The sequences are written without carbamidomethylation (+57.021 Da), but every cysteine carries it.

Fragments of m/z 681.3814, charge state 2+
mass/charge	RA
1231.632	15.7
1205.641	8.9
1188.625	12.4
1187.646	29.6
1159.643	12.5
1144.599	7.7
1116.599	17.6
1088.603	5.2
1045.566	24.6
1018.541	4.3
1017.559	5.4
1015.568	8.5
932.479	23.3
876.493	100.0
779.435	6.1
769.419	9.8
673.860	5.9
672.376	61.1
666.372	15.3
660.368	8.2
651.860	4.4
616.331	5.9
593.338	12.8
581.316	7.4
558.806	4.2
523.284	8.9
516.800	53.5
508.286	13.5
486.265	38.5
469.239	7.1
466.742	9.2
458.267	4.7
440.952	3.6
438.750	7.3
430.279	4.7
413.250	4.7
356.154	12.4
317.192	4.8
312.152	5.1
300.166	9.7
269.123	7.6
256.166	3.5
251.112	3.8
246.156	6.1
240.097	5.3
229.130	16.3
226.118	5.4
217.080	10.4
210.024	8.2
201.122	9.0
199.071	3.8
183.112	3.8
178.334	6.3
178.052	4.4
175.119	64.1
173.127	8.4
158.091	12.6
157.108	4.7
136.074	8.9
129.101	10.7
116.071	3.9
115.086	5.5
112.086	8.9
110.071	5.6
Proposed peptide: ISERPSVYLAAR, confident
Modifications: none
Backbone bonds with an ion: 9 of 11
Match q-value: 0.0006
Protein's organism: Homo sapiens
Observed mass: 1360.748 Da
Marked peaks: 112.09 [immonium R-NH3] | 136.07 [immonium Y] | 157.11 [y1-H2O] | 158.09 [y1-NH3] | 173.13 [a2] | 175.12 [y1] | 183.11 [b2-H2O] | 199.07 [int(SE-H2O)] | 201.12 [b2] | 217.08 [int(SE)] | 229.13 [y2-NH3] | 246.16 [y2] | 256.17 [int(LAA)] | 300.17 [y3-NH3] | 312.15 [b3-H2O] | 317.19 [y3] | 413.25 [y4-NH3] | 430.28 [y4] | 438.75 [y8^2+] | 458.27 [a4] | 466.74 [b8^2+] | 469.24 [b4-NH3] | 486.27 [b4] | 508.29 [y9-NH3^2+] | 516.80 [y9^2+] | 523.28 [b9^2+] | 558.81 [b10^2+] | 581.32 [y10^2+] | 593.34 [y5] | 616.33 [y11-NH3^2+] | 672.38 [precursor-H2O^2+] | 769.42 [b7] | 779.44 [y7] | 876.49 [y8] | 932.48 [b8] | 1015.57 [y9-NH3] | 1045.57 [b9] | 1088.60 [a10] | 1116.60 [b10] | 1144.60 [y10-NH3] | 1159.64 [a11] | 1187.65 [b11] | 1231.63 [y11-NH3]

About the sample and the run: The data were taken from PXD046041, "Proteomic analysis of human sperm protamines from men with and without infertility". In terms of species, the sample is from Homo sapiens. Conditions of this sample: material: sperm; extract: acid-extracted protamines, gel bands of protamine 1 and 2. Proteins were subjected to digestion with trypsin. Mass spectrometer used: Orbitrap Fusion Lumos.